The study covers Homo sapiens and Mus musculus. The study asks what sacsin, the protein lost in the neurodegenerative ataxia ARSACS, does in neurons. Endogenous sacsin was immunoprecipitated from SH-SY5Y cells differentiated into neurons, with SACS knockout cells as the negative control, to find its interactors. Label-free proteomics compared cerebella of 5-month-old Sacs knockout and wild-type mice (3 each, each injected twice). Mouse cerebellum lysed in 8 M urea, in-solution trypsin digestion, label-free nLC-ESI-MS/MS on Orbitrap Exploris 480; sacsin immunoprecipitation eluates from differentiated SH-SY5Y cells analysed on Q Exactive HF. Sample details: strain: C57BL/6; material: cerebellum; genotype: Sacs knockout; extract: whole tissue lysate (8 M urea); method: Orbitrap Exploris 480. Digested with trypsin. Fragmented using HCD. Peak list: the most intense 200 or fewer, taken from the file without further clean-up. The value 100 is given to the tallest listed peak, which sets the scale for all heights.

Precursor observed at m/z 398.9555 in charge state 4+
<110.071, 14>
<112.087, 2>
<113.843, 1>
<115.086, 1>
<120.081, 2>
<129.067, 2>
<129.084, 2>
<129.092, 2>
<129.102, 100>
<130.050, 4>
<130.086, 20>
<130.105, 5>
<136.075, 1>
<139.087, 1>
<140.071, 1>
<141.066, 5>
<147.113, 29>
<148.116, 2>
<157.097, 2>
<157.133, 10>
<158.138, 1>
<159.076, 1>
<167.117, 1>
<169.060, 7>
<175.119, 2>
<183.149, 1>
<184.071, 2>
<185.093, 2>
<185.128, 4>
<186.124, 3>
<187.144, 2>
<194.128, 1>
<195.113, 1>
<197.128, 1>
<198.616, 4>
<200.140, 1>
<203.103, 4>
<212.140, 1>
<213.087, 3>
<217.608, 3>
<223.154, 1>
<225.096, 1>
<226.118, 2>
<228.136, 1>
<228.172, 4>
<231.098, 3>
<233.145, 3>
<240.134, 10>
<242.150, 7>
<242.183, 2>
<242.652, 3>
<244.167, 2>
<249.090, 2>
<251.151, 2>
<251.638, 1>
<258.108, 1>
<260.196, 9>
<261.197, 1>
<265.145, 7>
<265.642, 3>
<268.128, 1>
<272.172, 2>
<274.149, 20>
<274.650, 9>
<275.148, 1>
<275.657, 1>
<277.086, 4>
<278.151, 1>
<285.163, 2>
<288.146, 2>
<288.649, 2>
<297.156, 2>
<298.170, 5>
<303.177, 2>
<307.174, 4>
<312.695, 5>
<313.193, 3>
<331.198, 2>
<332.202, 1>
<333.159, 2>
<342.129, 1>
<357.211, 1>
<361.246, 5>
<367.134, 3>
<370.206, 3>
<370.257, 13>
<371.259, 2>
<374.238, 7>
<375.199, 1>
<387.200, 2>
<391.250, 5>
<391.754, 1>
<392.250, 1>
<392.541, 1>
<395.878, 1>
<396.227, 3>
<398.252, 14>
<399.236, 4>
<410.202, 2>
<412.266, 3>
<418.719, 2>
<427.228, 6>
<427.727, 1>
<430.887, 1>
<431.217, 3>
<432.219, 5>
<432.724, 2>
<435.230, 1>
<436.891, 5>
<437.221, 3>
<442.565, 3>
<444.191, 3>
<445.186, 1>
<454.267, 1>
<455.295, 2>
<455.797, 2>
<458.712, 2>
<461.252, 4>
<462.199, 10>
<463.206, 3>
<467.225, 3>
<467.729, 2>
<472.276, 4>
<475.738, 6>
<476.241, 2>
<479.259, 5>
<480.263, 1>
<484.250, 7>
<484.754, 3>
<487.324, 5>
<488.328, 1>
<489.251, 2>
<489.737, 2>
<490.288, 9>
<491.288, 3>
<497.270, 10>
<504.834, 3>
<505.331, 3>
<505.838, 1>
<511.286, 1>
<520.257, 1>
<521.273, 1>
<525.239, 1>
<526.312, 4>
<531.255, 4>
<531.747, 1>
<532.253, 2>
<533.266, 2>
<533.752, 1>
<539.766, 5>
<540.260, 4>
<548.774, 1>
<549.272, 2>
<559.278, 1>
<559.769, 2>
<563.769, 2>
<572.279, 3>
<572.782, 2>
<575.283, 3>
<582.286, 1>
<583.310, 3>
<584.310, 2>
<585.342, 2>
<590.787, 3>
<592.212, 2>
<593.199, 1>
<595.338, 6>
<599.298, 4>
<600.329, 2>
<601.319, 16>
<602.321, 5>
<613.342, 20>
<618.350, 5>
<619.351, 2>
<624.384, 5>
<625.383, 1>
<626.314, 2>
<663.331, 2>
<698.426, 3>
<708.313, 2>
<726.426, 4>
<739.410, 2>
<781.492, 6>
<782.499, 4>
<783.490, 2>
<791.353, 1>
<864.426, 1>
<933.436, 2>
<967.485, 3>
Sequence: [Glu->pyro-Glu]-EGVKTENNDHINLK (75%); or another sequence or form (25%)
Assigned peaks: 110.071 H immonium; 129.102 y1-H2O; 130.086 y1-NH3; 130.105 y1-H2O isotope; 141.066 a2; 147.113 y1; 148.116 y1 isotope; 169.060 b2; 198.616 b4++; 240.134 a3; 244.167 y4++; 260.196 y2; 261.197 y2 isotope; 268.128 b3; 312.695 y5++; 313.193 y5++ isotope; 357.211 y3-NH3; 367.134 internal NDH; 370.206 y6++; 374.238 y3; 396.227 b4; 418.719 y7-NH3++; 427.228 y7++; 427.727 y7++ isotope; 442.565 y11+++; 475.738 y8-NH3++; 476.241 y8-NH3++ isotope; 479.259 b5-H2O; 480.263 b5-H2O isotope; 484.250 y8++; 484.754 y8++ isotope; 487.324 y4; 488.328 y4 isotope; 497.270 b5; 539.766 y9-H2O++; 540.260 y9-NH3++; 548.774 y9++; 549.272 y9++ isotope; 590.787 y10-NH3++; 599.298 y10++; 624.384 y5; 625.383 y5 isotope; 626.314 b6; 663.331 y11++; 739.410 y6; 967.485 y8